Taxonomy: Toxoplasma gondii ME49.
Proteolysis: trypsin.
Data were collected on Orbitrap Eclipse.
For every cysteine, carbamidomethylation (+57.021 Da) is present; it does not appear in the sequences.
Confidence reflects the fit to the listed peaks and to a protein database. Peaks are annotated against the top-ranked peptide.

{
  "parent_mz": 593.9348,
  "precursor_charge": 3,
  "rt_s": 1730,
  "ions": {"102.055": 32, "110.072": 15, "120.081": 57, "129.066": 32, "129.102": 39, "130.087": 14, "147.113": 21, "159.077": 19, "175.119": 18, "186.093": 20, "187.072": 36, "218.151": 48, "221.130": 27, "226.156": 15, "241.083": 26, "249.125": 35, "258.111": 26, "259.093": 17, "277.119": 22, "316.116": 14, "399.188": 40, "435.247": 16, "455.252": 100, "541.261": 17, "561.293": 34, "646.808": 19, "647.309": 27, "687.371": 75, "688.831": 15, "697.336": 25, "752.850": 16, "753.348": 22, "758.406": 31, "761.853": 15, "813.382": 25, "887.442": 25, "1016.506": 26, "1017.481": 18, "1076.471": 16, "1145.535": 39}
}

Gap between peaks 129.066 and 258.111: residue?
The gap equals 129.045 and corresponds to glutamate (E), which has a residue mass of 129.043.

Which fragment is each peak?
| m/z | ion |
|---|---|
| 147.113 | y(1) |
| 218.151 | y(2) |
| 687.371 | y(6) |
| 758.406 | y(7) |
| 887.442 | y(8) |
| 1016.506 | y(9) |
| 1145.535 | y(10) |
| 646.808 | y(11) 2+ |
| 697.336 | y(12) 2+ |
| 761.853 | y(13) 2+ |
| 129.066 | b(2) |
| 258.111 | b(3) |
| 129.102 | y(1)-H2O |
| 130.087 | y(1)-NH3 |
| 752.850 | y(13)-H2O 2+ |
| 753.348 | y(13)-NH3 2+ |
| 159.077 | internal-GE-CO |
| 187.072 | internal-GE |
| 221.130 | internal-TF-CO |
| 226.156 | internal-PK |
| 241.083 | internal-EE-H2O |
| 249.125 | internal-TF |
| 259.093 | internal-EE |
| 277.119 | internal-FE |
| 316.116 | internal-GEE |
| 541.261 | internal-PKEDA |
| 102.055 | immonium E |
| 120.081 | immonium F |
| 647.309 | y(11) 2+ isotope |

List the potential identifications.
AGEETFEEEAPKEDAK (99%)

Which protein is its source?
Uncharacterized protein (TGME49_232080, S8GK56), residues 2186 to 2201.

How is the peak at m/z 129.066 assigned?
Identity of m/z 129.066: b(2) - the first 2 residues (AG), charge 1+.

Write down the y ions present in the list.
y1, y2, y6, y7, y8, y9, y10, y11, y12 and y13.